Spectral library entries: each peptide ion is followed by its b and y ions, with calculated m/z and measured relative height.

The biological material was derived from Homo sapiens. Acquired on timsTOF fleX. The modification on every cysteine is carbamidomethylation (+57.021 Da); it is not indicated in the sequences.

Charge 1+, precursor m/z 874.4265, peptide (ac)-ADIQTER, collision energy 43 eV
• 646.352 — 100 "y5"
• 533.268 — 33 "y4"
• 342.166 — 18 "b3"
• 571.272 — 16 "b5"
• 470.225 — 15 "b4"
• 700.315 — 13 "b6"
• 229.082 — 13 "b2"
• 405.209 — 8 "y3"
• 761.379 — 8 "y6"

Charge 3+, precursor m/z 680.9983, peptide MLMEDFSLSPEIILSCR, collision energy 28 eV
• 494.268 — 100 "y8^2"
• 535.266 — 100 "y4"
• 767.310 — 94 "b6"
• 987.529 — 75 "y8"
• 648.350 — 69 "y5"
• 422.182 — 67 "y3"
• 854.342 — 54 "b7"
• 967.426 — 46 "b8"
• 1054.458 — 46 "b9"
• 1280.554 — 38 "b11"

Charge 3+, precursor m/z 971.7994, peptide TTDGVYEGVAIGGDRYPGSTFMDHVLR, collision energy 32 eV
• 960.973 — 100 "y17^2"
• 904.926 — 93 "b18^2"
• 474.219 — 68 "b5"
• 1139.058 — 56 "y21^2"
• 766.325 — 54 "b7"
• 922.415 — 51 "b9"
• 630.314 — 50 "y11^2"
• 1356.148 — 47 "y25^2"
• 993.452 — 45 "b10"
• 904.431 — 43 "y16^2"
• 1654.771 — 36 "b16"
• 1298.634 — 31 "y24^2"
• 1220.589 — 26 "y22^2"

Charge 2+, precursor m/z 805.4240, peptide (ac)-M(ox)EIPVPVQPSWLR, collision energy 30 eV
• 432.180 — 100 "b3"
• 658.367 — 92 "y5"
• 319.096 — 73 "b2"
• 628.301 — 56 "b5"
• 1178.668 — 43 "y10"
• 824.422 — 38 "b7"
• 982.547 — 37 "y8"
• 529.233 — 26 "b4"
• 1049.534 — 11 "b9"
• 952.481 — 10 "b8"
• 1081.615 — 9 "y9"
• 786.426 — 8 "y6"

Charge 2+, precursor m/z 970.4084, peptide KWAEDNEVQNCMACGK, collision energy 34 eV
• 630.288 — 100 "b5"
• 1374.574 — 60 "b11"
• 364.165 — 57 "y3"
• 840.316 — 13 "y7"
• 1625.635 — 11 "y14"

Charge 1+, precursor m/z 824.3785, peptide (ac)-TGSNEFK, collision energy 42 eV
• 531.205 — 100 "b5"
• 681.320 — 55 "y6"
• 294.181 — 54 "y2"
• 537.267 — 53 "y4"
• 624.299 — 52 "y5"
• 423.224 — 46 "y3"

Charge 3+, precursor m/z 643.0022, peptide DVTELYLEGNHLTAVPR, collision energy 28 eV
• 856.952 — 100 "y15^2"
• 397.238 — 83 "y7^2"
• 806.428 — 83 "y14^2"
• 741.907 — 72 "y13^2"
• 603.833 — 61 "y11^2"
• 558.277 — 59 "b5"
• 316.150 — 50 "b3"
• 547.291 — 50 "y10^2"
• 543.325 — 48 "y5"
• 445.193 — 41 "b4"
• 721.340 — 39 "b6"
• 656.409 — 37 "y6"
• 685.365 — 37 "y12^2"
• 793.468 — 35 "y7"
• 442.277 — 24 "y4"
• 1206.659 — 17 "y11"
• 828.417 — 14 "b15^2"
• 1093.575 — 6 "y10"

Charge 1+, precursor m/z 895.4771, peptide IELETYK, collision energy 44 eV
• 540.266 — 100 "y4"
• 653.350 — 99 "y5"
• 411.224 — 93 "y3"
• 310.176 — 83 "y2"
• 356.218 — 76 "b3"
• 749.372 — 60 "b6"
• 586.308 — 45 "b5"
• 782.393 — 10 "y6"

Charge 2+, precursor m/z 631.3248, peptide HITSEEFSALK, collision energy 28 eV
• 331.234 — 100 "y3"
• 1011.499 — 89 "y9"
• 1124.583 — 73 "y10"
• 910.452 — 64 "y8"
• 1115.537 — 62 "b10"
• 352.198 — 56 "b3"
• 1002.453 — 47 "b9"

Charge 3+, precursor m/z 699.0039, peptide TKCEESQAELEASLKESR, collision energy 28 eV
• 719.405 — 100 "y6"
• 1063.436 — 97 "b9"
• 919.484 — 69 "y8"
• 648.266 — 67 "b5"
• 933.431 — 67 "y16^2"
• 532.222 — 59 "b9^2"
• 790.442 — 30 "y7"
• 519.223 — 25 "b4"